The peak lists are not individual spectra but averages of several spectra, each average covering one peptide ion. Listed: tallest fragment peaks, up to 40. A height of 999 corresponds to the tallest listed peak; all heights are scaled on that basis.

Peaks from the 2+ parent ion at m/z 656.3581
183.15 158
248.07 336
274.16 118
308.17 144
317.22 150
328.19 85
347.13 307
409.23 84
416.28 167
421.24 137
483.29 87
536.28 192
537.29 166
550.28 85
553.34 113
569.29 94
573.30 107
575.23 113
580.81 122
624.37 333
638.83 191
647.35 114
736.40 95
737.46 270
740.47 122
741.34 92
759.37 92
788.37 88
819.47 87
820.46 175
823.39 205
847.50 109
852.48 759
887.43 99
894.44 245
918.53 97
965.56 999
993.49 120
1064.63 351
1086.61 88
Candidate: C[Carbamidomethyl]SVLDLAHVVAK
P(correct): 99%
Calculated mass: 1310.7017 Da
Protein: O-methyltransferase ZRP4 (ZRP4, P47917)
Residues: 227-238
Protein's organism: Zea mays
Stretches of unproven order: C1-S2, V10-K12
Identified fragments: b2 (248.07) | internal AHV (308.17) | y3 (317.22) | internal VLD (328.19) | b3 (347.13) | y4 (416.28) | internal LAHV (421.24) | y9^2 (483.29) | y5 (553.34) | b5 (575.23) | y6 (624.37) | prec-H2O^2 (647.35) | y7 (737.46) | b7-H2O (741.34) | b7 (759.37) | y8 (852.48) | y9 (965.56) | y10 (1064.63)

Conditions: The biological material was derived from Zea mays. Fragmentation mode: CID.